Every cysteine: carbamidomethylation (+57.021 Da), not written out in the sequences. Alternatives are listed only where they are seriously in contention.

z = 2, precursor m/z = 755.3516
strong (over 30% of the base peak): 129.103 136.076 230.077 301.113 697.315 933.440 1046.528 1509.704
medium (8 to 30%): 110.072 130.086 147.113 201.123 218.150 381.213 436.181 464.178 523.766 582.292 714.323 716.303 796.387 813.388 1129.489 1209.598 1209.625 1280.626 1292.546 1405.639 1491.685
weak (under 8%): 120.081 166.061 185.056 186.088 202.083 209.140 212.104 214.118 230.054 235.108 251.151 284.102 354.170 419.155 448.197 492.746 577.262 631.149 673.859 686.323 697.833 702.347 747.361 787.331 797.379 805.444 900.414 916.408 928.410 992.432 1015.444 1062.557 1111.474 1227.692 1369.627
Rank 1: DNAYLHVDSNYAK
Conf.: very strong
Elemental formula: C66H96N18O23
Calculated monoisotopic mass: 1508.6896 Da
Mass error: -0.6 ppm
Explained intensity: 83%
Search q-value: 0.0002
Neutral mass: 1508.689 Da
Fragment annotation:
p 1509.70
y8 933.44
b3 301.11
b2 230.08
immonium Y 136.08
y6 697.32
y9 1046.53
y1-H2O 129.10
y7 796.39
y1 147.11
y2 218.15
y5 582.29
b10 1129.49
b4 464.18
b6 714.32
y1-NH3 130.09
immonium H 110.07
y10 1209.60
y11 1280.63
a4 436.18
y2-NH3 201.12
b11 1292.55
b7 813.39
y9++ 523.77
y3 381.21
b10-H2O 1111.47
b5 577.26
a6 686.32
b8 928.41
b9 1015.44
internal LH 251.15
a2 202.08
y12++ 697.83
internal AY 235.11
y8-NH3 916.41
internal NA 186.09

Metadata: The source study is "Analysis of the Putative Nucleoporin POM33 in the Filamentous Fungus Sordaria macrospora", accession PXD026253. The sample comes from Sordaria macrospora. Sample conditions: material: mycelium; medium: biomalt maize medium (BMM), liquid; time: 3 days growth; extract: anti-TagRFP-T pulldown, in-gel tryptic digest. Peptides were produced with trypsin as the protease. Analysis was carried out on Q Exactive HF. Where isotope peaks gave a fragment's charge, it was converted to its singly charged m/z.